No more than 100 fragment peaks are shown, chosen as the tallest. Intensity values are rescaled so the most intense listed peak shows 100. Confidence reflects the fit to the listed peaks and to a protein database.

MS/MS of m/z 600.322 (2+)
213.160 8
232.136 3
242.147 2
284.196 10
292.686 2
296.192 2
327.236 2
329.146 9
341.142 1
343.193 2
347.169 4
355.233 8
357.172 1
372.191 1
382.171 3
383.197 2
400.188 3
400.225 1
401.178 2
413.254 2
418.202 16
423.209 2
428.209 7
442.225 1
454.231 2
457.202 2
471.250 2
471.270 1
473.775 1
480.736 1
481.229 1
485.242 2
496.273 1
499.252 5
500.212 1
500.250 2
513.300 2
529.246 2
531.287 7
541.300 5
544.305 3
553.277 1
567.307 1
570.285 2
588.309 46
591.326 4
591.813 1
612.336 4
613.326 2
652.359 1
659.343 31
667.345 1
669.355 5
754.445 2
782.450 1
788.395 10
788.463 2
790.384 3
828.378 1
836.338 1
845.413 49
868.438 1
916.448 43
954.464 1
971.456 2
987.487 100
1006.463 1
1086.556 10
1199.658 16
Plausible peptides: {"IVAAGEAGIADGR": "99%"}
Mods: none | Chemical formula: C50H86N16O18 | Explained intensity: 82% | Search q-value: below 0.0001
Ion assignments: y2 232.136, y3 347.169, y4 418.202, y5 531.287, y6 588.309, y7 659.343, y8 788.395, y9 845.413, y9++ 423.209, y10 916.448, y11 987.487, y12 1086.556, b2 213.160, b3 284.196, b4 355.233, b6 541.300, b7 612.336, b8 669.355, b9 782.450, y4-H2O 400.188, y4-NH3 401.178, y9-NH3 828.378, y11-H2O++ 485.242, a6 513.300, a9 754.445, p-H2O++ 591.326, p-NH3++ 591.813, internal VAA 242.147, internal AAGE 329.146

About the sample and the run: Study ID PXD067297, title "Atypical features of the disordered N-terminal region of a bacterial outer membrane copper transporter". The analysed material came from Caulobacter vibrioides NA1000. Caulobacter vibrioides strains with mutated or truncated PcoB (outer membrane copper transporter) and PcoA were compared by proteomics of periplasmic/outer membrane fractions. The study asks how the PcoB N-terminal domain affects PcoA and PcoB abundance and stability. Experimental condition: strain: NA1000; medium: PYE. Peptides were produced with trypsin as the protease. Measurements were performed with timsTOF Pro as the instrument.